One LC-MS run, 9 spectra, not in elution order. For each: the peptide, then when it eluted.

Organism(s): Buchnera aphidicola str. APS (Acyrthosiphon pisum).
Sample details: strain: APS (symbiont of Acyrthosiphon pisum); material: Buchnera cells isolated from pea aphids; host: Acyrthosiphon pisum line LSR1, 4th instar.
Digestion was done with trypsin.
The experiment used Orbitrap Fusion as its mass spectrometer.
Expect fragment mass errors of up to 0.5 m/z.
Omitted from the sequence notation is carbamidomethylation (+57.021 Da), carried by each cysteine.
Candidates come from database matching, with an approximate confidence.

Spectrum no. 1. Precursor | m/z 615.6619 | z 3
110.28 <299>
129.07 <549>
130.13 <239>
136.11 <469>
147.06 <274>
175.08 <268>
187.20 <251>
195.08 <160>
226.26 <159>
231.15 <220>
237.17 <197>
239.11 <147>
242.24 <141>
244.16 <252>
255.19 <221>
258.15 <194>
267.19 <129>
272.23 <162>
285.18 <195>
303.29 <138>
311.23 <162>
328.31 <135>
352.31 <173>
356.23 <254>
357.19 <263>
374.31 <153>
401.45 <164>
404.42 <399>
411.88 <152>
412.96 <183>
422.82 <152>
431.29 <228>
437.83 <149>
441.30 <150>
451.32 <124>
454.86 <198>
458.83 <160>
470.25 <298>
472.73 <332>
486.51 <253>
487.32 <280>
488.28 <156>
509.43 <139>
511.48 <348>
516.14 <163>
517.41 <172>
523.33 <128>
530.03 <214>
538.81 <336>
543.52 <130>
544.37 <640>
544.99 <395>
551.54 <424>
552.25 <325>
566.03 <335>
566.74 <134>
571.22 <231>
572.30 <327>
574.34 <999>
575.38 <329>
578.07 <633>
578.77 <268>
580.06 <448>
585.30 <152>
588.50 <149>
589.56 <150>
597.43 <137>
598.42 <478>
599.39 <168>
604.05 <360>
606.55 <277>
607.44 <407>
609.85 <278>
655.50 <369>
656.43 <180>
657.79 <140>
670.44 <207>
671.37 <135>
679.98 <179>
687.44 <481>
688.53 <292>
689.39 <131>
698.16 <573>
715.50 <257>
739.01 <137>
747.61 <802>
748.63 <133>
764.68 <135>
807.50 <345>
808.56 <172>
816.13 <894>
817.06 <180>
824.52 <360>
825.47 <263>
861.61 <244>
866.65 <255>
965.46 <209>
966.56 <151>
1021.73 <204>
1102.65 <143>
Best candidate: ITHVIRGEDHISNTPR - 0.99
Ions assigned: 574.34 = y5, 816.13 = y14^2, 747.61 = y13^2, 544.37 = y14^3, 578.07 = y15^3, 698.16 = y12^2, 687.44 = y6, 580.06 = b10^2, 824.52 = y7, 511.48 = b9^2, 575.38 = y5 isotope, 110.28 = imm(H), 470.25 = y8^2 or y4-NH3, 487.32 = y4, 609.85 = p-H2O^3, 175.08 = y1, 866.65 = y15^2, 187.20 = a2 or y3^2, 255.19 = y2-NH3, 1021.73 = b9, 412.96 = y7^2, 679.98 = b12^2, 352.31 = b3, 272.23 = y2, 226.26 = b4^2, 451.32 = b4
Eluted at 14.0 min

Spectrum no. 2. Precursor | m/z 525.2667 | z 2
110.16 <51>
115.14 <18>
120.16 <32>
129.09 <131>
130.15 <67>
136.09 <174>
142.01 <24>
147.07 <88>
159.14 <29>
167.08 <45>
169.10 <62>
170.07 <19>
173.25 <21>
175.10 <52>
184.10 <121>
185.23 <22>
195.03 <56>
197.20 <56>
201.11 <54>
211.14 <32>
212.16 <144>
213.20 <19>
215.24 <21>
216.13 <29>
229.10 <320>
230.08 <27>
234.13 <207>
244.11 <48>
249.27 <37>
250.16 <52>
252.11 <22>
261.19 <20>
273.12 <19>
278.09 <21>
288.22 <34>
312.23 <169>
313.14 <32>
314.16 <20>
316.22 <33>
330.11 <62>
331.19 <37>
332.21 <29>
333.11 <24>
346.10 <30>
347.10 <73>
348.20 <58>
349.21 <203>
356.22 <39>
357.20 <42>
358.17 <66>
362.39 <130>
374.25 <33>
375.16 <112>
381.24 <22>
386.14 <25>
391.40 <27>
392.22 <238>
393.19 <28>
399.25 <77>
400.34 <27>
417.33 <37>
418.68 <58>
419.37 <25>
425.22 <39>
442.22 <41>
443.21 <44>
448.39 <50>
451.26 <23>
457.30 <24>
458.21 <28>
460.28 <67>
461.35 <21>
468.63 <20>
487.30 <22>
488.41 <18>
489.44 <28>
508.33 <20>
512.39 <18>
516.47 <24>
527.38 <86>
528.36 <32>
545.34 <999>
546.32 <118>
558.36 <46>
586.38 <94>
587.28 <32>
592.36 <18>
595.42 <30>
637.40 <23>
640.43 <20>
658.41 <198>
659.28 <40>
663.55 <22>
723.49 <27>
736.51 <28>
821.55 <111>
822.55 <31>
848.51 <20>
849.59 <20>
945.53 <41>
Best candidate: NNYIPVDSK - 0.99
Ions assigned: 545.34 = y5, 229.10 = b2, 392.22 = b3, 234.13 = y2, 349.21 = y3, 658.41 = y6, 136.09 = imm(Y), 212.16 = b2-NH3, 129.09 = y1-H2O, 546.32 = y5 isotope, 375.16 = b3-NH3, 821.55 = y7, 147.07 = y1, 527.38 = y5-H2O, 201.11 = a2, 659.28 = y6 isotope, 374.25 = b3-H2O, 211.14 = b2-H2O, 822.55 = y7 isotope, 393.19 = b3 isotope, 487.30 = b4-H2O, 640.43 = y6-H2O
Eluted at 19.6 min

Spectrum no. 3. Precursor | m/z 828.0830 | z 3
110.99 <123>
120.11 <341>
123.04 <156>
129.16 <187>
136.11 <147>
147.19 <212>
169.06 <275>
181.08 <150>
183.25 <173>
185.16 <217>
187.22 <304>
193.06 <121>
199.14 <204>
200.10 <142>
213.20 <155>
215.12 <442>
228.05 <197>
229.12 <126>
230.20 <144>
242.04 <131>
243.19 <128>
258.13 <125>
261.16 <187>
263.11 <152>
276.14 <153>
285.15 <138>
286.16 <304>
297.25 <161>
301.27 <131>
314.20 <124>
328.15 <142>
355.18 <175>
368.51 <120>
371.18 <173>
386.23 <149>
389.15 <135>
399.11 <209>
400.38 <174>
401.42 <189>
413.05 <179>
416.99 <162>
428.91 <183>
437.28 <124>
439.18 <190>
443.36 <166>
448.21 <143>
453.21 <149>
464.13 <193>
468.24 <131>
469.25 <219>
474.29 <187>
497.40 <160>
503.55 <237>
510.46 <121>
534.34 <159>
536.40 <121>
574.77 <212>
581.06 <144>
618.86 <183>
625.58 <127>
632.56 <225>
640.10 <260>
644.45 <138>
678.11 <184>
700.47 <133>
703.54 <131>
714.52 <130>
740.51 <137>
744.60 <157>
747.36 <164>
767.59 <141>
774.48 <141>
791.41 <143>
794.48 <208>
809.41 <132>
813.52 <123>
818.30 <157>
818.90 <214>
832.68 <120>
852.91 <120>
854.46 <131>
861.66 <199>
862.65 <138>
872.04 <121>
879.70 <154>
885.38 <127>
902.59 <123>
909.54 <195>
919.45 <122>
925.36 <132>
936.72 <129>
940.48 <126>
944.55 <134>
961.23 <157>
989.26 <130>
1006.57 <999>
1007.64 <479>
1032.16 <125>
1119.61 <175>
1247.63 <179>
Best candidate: DVAINGSGFFQVQLPDGNIAYTR - 0.99
Ions assigned: 1006.57 = y9, 1007.64 = y9 isotope, 215.12 = b2, 120.11 = imm(F), 286.16 = b3, 187.22 = a2, 794.48 = y7, 909.54 = y8, 439.18 = y3, 1247.63 = y11, 1119.61 = y10, 276.14 = y2, 136.11 = imm(Y)
Eluted at 51.5 min

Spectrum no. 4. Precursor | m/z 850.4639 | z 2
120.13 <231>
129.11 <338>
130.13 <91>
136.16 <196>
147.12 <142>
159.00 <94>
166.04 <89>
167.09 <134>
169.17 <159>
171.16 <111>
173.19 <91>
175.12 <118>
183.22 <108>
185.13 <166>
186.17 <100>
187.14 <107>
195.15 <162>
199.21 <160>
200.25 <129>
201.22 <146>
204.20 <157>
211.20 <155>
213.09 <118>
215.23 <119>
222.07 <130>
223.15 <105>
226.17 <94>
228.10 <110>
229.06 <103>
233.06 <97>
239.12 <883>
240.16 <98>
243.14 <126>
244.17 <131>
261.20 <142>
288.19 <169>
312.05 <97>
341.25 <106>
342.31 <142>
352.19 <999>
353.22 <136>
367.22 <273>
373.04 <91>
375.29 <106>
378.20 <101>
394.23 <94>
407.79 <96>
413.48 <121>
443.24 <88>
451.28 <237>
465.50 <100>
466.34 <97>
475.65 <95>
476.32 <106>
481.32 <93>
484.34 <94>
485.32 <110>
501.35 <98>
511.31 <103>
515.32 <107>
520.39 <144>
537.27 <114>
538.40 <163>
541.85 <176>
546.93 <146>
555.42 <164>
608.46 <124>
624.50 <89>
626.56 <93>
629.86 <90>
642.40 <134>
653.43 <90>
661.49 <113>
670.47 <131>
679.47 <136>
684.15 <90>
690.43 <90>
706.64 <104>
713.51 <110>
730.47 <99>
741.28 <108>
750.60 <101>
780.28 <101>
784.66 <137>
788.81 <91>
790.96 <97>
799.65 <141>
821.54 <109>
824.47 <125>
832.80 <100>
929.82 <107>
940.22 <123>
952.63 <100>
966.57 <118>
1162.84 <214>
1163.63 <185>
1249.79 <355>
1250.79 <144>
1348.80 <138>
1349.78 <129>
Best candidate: THLVSPIMAAAAAVYGK - 0.99
Ions assigned: 352.19 = b3, 239.12 = b2, 1249.79 = y13, 129.11 = y1-H2O, 367.22 = y3, 451.28 = b4, 136.16 = imm(Y), 538.40 = b5, 204.20 = y2, 211.20 = a2, 520.39 = b5-H2O or y5-NH3, 1250.79 = y13 isotope, 147.12 = y1, 1348.80 = y14, 353.22 = b3 isotope, 679.47 = y7, 1349.78 = y14 isotope, 608.46 = y6, 537.27 = y5, 821.54 = y9, 187.14 = y2-NH3, 952.63 = y10, 730.47 = b7-H2O
Eluted at 40.9 min

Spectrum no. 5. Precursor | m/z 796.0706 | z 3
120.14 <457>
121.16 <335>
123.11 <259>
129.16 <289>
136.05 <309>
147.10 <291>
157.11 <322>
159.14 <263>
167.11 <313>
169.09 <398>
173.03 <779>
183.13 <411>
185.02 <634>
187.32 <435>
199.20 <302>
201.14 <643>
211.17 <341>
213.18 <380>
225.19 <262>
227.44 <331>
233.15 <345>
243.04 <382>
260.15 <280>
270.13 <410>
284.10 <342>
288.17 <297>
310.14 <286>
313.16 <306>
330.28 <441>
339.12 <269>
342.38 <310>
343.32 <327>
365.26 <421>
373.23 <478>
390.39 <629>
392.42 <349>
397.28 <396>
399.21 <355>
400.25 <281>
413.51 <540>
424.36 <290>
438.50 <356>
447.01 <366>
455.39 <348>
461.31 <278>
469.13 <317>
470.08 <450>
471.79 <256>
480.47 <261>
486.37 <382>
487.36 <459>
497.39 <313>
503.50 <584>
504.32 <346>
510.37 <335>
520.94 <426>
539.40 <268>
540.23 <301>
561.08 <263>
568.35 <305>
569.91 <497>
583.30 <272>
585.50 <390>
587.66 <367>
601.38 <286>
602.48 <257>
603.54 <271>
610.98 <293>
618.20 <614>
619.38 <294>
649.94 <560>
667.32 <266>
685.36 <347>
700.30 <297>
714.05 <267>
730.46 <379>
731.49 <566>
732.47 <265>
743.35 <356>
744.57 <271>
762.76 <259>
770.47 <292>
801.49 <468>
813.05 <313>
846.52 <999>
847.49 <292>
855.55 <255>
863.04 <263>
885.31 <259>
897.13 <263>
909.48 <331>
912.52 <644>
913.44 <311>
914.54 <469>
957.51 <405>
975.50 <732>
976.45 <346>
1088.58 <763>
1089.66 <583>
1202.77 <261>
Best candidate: AEEASEIAISSPLLEDIDLSGAR - 0.99
Ions assigned: 846.52 = y8, 173.03 = a2, 1088.58 = y10 or b11, 975.50 = y9, 201.14 = b2, 390.39 = y4, 618.20 = y6, 503.50 = y5, 731.49 = y7, 649.94 = y12^2 or b13^2, 914.54 = b9, 801.49 = b8, 330.28 = b3, 730.46 = b7, 976.45 = y9 isotope, 619.38 = y6 isotope, 847.49 = y8 isotope, 601.38 = y11^2 or y6-NH3, 732.47 = y7 isotope, 885.31 = b17^2
Eluted at 50.8 min

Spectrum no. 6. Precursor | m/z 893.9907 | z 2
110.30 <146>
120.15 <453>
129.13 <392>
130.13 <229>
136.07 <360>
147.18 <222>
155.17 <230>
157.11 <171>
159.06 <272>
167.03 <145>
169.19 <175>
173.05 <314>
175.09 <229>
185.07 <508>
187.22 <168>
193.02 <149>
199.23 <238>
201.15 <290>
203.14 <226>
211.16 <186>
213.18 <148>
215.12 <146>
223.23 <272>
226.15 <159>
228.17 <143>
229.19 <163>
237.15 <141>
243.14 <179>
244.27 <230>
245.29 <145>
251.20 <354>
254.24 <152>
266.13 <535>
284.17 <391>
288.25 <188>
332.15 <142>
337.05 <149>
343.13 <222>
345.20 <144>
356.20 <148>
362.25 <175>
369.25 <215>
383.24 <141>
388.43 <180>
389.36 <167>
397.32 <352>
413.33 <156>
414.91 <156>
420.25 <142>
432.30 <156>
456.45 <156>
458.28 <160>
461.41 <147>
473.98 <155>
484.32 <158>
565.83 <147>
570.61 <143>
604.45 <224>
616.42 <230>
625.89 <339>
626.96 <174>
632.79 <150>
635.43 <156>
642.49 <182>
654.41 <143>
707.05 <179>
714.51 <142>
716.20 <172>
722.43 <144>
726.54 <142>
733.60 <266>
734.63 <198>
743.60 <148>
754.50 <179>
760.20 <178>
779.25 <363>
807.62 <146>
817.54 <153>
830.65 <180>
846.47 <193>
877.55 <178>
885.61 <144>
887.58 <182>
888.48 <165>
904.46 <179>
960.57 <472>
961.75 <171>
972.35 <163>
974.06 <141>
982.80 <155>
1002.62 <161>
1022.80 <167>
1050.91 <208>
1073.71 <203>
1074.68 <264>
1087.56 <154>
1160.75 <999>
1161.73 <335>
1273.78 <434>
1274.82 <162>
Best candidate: VMPSVISINIEGSAITR - 0.99
Ions assigned: 1160.75 = y11, 960.57 = y9, 1273.78 = y12, 779.25 = y15^2, 397.32 = b4-H2O, 1161.73 = y11 isotope, 733.60 = y7, 175.09 = y1, 203.14 = a2, 604.45 = y6, 1073.71 = y10, 846.47 = y8, 961.75 = y9 isotope, 157.11 = y1-H2O, 1274.82 = y12 isotope, 213.18 = b2-H2O, 714.51 = b7
Eluted at 43.4 min

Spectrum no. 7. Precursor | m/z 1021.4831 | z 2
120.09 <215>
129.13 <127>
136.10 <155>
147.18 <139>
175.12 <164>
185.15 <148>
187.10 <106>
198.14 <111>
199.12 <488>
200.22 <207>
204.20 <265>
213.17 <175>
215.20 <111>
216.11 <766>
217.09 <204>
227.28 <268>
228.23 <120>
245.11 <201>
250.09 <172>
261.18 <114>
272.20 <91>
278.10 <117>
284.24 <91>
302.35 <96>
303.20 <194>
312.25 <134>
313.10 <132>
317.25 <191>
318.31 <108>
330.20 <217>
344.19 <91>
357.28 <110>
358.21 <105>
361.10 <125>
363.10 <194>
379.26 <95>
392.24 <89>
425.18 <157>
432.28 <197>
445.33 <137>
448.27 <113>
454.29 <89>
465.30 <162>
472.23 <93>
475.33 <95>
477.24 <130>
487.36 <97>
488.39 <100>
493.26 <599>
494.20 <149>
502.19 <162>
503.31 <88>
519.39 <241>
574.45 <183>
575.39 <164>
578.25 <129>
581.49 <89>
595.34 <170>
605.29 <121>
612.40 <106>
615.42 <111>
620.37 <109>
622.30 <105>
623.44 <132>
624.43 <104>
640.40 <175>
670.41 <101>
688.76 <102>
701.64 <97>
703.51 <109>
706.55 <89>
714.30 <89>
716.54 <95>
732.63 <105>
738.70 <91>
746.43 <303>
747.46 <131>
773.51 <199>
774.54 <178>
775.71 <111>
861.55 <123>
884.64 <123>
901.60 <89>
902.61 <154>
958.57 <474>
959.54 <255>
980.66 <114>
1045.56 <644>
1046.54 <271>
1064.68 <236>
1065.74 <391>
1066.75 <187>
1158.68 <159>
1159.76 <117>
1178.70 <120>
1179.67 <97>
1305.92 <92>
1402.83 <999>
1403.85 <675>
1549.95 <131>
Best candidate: NTNYFPFLSPDNISEQR - 0.99
Ions assigned: 1402.83 = y12, 216.11 = b2, 1403.85 = y12 isotope, 1045.56 = y9, 493.26 = b4, 199.12 = b2-NH3, 958.57 = y8, 746.43 = y6, 1046.54 = y9 isotope, 959.54 = y8 isotope, 519.39 = y4, 330.20 = b3, 120.09 = imm(F), 432.28 = y3, 303.20 = y2, 640.40 = b5, 175.12 = y1, 465.30 = a4, 1158.68 = y10, 136.10 = imm(Y), 494.20 = b4 isotope, 312.25 = b3-H2O, 747.46 = y6 isotope, 1549.95 = y13, 861.55 = y7, 1159.76 = y10 isotope, 198.14 = b2-H2O, 612.40 = a5, 622.30 = b5-H2O, 475.33 = b4-H2O
Eluted at 45.9 min

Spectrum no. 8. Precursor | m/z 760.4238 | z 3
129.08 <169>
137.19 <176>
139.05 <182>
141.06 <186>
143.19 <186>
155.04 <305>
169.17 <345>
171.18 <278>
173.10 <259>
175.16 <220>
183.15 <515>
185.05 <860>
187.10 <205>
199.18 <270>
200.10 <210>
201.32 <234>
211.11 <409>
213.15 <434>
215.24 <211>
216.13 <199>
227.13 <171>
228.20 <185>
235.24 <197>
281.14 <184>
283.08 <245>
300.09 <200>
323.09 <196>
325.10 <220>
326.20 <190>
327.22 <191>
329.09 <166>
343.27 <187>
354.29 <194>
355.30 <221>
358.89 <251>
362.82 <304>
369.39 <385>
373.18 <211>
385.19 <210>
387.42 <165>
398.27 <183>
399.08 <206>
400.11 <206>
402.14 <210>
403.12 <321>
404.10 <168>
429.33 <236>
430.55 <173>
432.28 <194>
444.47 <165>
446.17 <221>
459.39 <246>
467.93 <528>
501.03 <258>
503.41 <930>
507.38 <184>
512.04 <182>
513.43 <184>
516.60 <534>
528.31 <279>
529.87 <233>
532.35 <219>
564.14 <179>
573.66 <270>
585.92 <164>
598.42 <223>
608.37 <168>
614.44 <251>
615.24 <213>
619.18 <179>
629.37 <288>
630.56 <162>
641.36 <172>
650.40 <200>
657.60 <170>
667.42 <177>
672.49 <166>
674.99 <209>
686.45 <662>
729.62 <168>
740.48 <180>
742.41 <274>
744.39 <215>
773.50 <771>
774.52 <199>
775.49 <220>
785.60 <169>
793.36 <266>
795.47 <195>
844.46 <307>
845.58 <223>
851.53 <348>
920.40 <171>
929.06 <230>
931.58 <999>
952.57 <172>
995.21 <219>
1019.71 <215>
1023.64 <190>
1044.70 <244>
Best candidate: VIPLPGACAAITALSASGIINNR - 0.99
Ions assigned: 931.58 = y9, 185.05 = a2, 773.50 = y7, 686.45 = y6, 213.15 = b2, 403.12 = y3, 844.46 = y8, 629.37 = y5, 1044.70 = y10, 929.06 = y19^2, 175.16 = y1, 532.35 = b11^2, 385.19 = y3-H2O, 674.99 = b14^2, 774.52 = y7 isotope
Eluted at 54.4 min

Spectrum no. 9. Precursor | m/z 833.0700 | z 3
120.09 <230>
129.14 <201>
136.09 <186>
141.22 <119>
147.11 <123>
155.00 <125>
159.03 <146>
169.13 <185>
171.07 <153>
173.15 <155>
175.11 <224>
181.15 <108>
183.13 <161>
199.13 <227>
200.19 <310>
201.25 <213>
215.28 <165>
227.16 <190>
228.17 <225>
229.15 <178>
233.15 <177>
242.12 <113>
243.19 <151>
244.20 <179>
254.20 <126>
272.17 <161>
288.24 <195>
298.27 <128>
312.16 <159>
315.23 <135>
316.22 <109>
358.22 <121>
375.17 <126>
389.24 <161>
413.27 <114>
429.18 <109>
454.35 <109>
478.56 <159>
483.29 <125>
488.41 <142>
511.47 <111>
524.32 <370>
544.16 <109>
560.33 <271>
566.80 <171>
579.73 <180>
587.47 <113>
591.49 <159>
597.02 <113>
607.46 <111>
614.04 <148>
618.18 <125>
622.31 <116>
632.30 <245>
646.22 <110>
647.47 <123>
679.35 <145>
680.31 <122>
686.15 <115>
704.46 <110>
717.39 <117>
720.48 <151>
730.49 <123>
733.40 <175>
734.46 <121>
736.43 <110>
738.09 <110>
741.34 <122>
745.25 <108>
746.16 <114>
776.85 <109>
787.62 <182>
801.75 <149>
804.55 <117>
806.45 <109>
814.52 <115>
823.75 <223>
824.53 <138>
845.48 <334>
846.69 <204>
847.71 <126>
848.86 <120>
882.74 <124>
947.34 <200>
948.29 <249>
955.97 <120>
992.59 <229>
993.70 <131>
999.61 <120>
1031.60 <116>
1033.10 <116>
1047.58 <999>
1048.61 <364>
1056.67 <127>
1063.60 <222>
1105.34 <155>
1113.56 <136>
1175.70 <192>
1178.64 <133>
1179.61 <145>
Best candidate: ASLNNSFCEVSLQPYNIFTHR - 0.99
Ions assigned: 1047.58 = y8, 524.32 = y8^2, 1048.61 = y8 isotope, 560.33 = y4, 120.09 = imm(F), 175.11 = y1, 1175.70 = y9, 136.09 = imm(Y), 244.20 = a3, 272.17 = b3, 312.16 = y2, 159.03 = b2, 1113.56 = y18^2, 1056.67 = y17^2, 254.20 = b3-H2O, 483.29 = b5-NH3, 882.74 = y14^2, 955.97 = y15^2, 999.61 = y16^2, 413.27 = y3, 738.09 = y12^2
Eluted at 44.7 min